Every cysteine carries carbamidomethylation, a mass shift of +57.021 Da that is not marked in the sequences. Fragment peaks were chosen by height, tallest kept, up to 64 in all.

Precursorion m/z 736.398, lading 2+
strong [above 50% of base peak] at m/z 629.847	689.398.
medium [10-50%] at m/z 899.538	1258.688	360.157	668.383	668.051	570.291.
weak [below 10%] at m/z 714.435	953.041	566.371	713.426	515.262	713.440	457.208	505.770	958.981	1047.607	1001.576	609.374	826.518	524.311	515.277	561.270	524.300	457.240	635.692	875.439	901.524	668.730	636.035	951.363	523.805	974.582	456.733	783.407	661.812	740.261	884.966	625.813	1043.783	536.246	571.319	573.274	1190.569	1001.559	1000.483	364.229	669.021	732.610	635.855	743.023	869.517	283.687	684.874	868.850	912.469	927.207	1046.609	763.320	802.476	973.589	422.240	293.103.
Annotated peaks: y11²⁺ = 629.85 | y6 = 689.40 | y8 = 899.54 | y11 = 1258.69 | PDF internal = 360.16 | PDFPI internal = 570.29 | PDFP internal = 457.21 | y9²⁺ = 523.81 | b7 = 783.41 | b5 = 573.27 | y9 = 1046.61 | y7 = 802.48 | y3 = 422.24
Potential peptides:
1. NVPDFPIPGIQFK, 99%
Calculated monoisotopic mass: 1470.7871 Da; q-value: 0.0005; Organism: Candidatus Lokiarchaeum; Precursor neutral mass: 1470.781 Da; Order taken from the database: N1-V2, P3-D4, P8-I10, Q11-K13

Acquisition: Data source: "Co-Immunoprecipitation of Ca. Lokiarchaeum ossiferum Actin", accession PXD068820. organism=Candidatus Lokiarchaeum ossiferum. Sample details: material: formaldehyde-crosslinked cell lysate; treatment: IgG beads (control); extract: immunoprecipitation, on-bead digest. Digestion protease: trypsin. The spectra were recorded on timsTOF HT.